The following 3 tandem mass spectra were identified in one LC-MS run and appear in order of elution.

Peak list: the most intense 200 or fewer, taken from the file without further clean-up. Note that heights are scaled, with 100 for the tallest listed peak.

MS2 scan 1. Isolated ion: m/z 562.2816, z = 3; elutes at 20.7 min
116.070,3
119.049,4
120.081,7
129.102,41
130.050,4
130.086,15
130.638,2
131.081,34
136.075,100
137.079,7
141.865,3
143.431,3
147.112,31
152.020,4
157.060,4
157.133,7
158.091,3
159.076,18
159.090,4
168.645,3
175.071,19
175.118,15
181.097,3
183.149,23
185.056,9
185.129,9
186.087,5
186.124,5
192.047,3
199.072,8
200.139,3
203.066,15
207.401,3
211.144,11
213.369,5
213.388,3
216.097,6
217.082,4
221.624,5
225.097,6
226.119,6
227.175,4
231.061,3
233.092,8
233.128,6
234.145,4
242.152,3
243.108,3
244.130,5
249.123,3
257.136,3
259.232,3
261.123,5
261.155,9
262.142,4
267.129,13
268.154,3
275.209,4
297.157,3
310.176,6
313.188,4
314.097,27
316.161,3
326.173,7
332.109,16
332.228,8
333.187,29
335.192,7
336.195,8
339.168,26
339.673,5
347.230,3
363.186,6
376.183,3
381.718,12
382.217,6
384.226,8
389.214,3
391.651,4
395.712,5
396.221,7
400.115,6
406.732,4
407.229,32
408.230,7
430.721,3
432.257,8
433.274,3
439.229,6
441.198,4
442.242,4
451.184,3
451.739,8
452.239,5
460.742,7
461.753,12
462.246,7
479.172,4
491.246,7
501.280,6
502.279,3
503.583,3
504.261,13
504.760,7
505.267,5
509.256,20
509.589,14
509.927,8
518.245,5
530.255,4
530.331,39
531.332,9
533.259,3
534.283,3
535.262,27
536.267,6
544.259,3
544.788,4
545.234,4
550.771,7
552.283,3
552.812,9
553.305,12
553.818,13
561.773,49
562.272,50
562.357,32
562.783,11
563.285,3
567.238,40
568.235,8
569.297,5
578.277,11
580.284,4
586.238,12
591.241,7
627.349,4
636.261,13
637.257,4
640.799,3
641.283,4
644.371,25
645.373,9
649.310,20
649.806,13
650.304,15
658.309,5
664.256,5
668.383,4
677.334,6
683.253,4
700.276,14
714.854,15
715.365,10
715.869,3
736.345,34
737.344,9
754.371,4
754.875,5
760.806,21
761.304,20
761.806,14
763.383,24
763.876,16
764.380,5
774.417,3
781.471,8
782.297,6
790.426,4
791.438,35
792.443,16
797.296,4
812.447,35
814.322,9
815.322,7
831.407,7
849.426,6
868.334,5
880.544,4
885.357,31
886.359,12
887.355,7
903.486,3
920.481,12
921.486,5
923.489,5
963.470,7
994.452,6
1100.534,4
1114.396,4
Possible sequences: {"SAPIQSHNISASGATDK via the M+1 peak": "firm"}
Molecular formula: C69H114N22O27
Theoretical neutral mass: 1682.8224 Da
Matched intensity: 18%
Cleavages seen: 13 of 16
Ions assigned: 129.10 (y(1)-18), 131.08 (a(2)), 736.35 (y(8)), 147.11 (y(1)), 763.38 (y(15)^2+), 509.26 (b(10)-18^2+), 649.31 (y(7)), 159.08 (b(2)), 714.85 (y(14)^2+), 130.09 (y(1)-17), 578.28 (y(6)), 737.34 (y(8) isotope), 491.25 (y(5)), 550.77 (y(11)^2+), 963.47 (y(10)), 677.33 (internal PIQSHN), 363.19 (y(3)), 216.10 (internal ASG), 849.43 (y(9)), 244.13 (y(2)-18), 754.88 (y(15)-17^2+), 658.31 (y(13)^2+), 262.14 (y(2)), 1100.53 (y(11)), 754.37 (y(15)-18^2+)

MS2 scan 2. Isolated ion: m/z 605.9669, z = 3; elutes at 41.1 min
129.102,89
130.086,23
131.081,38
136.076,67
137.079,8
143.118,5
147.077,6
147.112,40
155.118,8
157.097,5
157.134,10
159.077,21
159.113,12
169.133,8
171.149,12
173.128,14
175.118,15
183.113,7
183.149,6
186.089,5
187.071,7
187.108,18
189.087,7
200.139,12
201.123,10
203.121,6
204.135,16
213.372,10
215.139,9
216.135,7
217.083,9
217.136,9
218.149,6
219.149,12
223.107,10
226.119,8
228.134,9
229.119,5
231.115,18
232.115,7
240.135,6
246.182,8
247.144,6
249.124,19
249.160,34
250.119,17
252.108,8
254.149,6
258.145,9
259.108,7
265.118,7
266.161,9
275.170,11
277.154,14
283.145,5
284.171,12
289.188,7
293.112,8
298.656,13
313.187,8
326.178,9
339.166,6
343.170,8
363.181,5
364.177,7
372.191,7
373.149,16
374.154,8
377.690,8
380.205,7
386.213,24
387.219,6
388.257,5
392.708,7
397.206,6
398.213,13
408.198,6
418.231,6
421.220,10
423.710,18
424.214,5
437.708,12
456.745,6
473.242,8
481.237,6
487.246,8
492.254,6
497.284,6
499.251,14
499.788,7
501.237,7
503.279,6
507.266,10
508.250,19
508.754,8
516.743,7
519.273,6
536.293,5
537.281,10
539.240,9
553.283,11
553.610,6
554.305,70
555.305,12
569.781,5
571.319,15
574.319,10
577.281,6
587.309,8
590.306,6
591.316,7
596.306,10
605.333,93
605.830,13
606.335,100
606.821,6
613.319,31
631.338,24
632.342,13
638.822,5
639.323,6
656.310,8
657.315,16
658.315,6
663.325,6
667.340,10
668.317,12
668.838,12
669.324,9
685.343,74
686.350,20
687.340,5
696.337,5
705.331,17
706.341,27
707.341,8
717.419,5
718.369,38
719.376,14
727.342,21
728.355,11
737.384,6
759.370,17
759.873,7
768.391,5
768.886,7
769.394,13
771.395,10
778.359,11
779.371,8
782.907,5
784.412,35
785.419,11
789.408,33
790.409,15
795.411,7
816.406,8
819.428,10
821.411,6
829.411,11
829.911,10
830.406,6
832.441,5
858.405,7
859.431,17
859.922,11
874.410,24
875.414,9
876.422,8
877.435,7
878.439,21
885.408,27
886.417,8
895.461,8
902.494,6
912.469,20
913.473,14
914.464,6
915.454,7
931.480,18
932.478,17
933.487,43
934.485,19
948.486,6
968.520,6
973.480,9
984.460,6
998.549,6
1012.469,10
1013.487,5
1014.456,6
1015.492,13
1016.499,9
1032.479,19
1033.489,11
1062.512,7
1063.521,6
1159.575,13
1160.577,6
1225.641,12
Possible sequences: {"SAPSKDAPMFVMGVNHK": "firm"}
Molecular formula: C79H126N22O23S2
Theoretical neutral mass: 1814.8808 Da
Precursor mass error: -1.0 ppm
Matched intensity: 29%
Cleavages seen: 11 of 16
Cleavage: one end was not made by the enzyme
Ions assigned: 129.10 (y(1)-18), 685.34 (y(6)), 554.31 (y(5)), 147.11 (y(1)), 131.08 (a(2)), 784.41 (y(7)), 885.41 (b(9)), 130.09 (y(1)-17), 159.08 (b(2)), 686.35 (y(6) isotope), 1032.48 (b(10)), 931.48 (y(8)), 932.48 (y(8) isotope), 657.32 (b(7)), 499.25 (internal PSKDA), 1159.58 (y(10)), 398.21 (y(3)), 555.31 (y(5) isotope), 284.17 (y(2)), 668.32 (y(6)-17), 785.42 (y(7) isotope), 1033.49 (b(10) isotope), 829.41 (y(15)^2+), 829.91 (y(15)^2+ isotope), 596.31 (internal PSKDAP), 537.28 (y(5)-17), 669.32 (y(6)-17 isotope), 228.13 (a(3)), 266.16 (y(2)-18), 886.42 (b(9) isotope), 313.19 (internal PSK), 377.69 (b(8)^2+), 516.74 (b(10)^2+), 380.21 (y(3)-18), 1062.51 (y(9)), 392.71 (y(7)^2+), 830.41 (y(15)^2+ 2nd isotope), 497.28 (y(4)), 1063.52 (y(9) isotope), 408.20 (internal GVNH), 658.32 (b(7) isotope), 1160.58 (y(10) isotope)

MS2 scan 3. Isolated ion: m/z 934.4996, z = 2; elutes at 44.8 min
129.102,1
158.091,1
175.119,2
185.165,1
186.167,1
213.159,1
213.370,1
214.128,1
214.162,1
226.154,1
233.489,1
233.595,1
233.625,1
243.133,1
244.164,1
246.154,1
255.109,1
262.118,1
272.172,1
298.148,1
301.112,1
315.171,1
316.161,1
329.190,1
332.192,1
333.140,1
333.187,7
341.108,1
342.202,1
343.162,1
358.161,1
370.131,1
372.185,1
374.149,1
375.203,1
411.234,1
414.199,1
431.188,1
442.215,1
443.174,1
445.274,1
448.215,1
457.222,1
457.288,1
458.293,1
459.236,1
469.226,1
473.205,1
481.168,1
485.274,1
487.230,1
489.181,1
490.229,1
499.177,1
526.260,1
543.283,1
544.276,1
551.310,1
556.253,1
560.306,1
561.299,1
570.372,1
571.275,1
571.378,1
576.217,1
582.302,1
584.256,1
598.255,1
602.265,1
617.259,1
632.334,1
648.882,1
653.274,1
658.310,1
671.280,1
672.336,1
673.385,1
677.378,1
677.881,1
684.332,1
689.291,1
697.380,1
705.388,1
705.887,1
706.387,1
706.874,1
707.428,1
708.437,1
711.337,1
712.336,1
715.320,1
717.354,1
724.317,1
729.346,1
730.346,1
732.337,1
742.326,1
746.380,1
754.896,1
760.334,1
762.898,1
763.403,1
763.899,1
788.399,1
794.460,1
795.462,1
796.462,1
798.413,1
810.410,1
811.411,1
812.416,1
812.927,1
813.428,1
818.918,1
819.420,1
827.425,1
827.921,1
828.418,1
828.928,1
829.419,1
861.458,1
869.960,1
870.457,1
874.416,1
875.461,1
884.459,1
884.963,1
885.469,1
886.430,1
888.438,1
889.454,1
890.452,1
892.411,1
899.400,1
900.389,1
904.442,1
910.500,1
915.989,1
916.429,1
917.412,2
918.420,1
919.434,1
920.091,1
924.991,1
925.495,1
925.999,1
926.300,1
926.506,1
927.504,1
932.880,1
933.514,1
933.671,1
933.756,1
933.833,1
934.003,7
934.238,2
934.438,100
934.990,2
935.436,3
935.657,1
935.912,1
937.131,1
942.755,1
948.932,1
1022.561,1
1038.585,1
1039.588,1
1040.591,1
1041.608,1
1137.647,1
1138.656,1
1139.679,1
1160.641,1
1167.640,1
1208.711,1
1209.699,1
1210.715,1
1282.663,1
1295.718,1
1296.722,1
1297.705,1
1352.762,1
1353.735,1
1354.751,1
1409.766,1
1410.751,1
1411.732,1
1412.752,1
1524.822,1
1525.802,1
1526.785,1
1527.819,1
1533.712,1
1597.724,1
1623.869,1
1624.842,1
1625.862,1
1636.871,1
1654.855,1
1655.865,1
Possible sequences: {"VLEDGGSAVLMSHLGRPK via the M+2 peak": "firm"}
Molecular formula: C80H136N24O25S
Theoretical neutral mass: 1864.9829 Da
Matched intensity: 12%
Cleavages seen: 14 of 17
Ions assigned: 1039.59 (y(9) isotope), 925.50 (y(8)), 705.89 (y(14)^2+ isotope), 1038.59 (y(9)), 926.51 (y(8) isotope), 185.17 (a(2)), 1138.66 (y(10) isotope), 213.16 (b(2)), 827.92 (y(16)^2+ isotope), 794.46 (y(7)), 924.99 (precursor-17^2+), 795.46 (y(7) isotope), 457.29 (y(4)), 729.35 (b(8)), 828.42 (y(16)^2+ 2nd isotope), 763.40 (y(15)^2+ isotope), 706.39 (y(14)^2+ 2nd isotope), 812.42 (b(9)-18 2nd isotope), 1296.72 (y(12) isotope), 1040.59 (y(9) 2nd isotope), 1137.65 (y(10)), 570.37 (y(5)), 705.39 (y(14)^2+), 707.43 (y(6)), 708.44 (y(6) isotope), 244.16 (y(2)), 763.90 (y(15)^2+ 2nd isotope), 927.50 (y(8) 2nd isotope), 818.92 (y(16)-17^2+), 711.34 (b(8)-18), 458.29 (y(4) isotope), 1409.77 (y(14)), 712.34 (b(8)-18 isotope), 571.38 (y(5) isotope), 730.35 (b(8) isotope), 1208.71 (y(11)), 810.41 (b(9)-18), 796.46 (y(7) 2nd isotope), 819.42 (y(16)-17^2+ isotope), 1295.72 (y(12)), 811.41 (b(9)-18 isotope), 186.17 (a(2) isotope), 827.43 (y(16)^2+), 1524.82 (y(15)), 875.46 (y(17)-17^2+), 358.16 (internal LED), 762.90 (y(15)^2+), 1352.76 (y(13)), 342.20 (b(3)), 129.10 (y(1)-18), 226.15 (y(2)-18), 571.28 (b(6)), 469.23 (internal LMSH), 214.16 (b(2) isotope), 658.31 (b(7)), 457.22 (b(4))

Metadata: Taxonomy: Maribacter sp. MAR_2009_72. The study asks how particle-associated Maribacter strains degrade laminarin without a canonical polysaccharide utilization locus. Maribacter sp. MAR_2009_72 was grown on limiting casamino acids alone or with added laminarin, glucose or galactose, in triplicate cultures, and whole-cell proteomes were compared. Cells pelleted, bead-beating lysis, short SDS-PAGE run, in-gel trypsin digestion, C18 desalting; EASY-nLC 1200 with self-packed C18 column, 85 min gradient, Q Exactive HF data-dependent top 15 acquisition, label-free quantification. Experimental condition: strain: MAR_2009_72 (DSM 29384); material: cells; medium: HaHa_100V with 0.3 g/L casamino acids; treatment: galactose; dose: 2 g/L; time: harvest at OD600 0.25. Proteolysis: trypsin. Instrument: Q Exactive HF, HCD.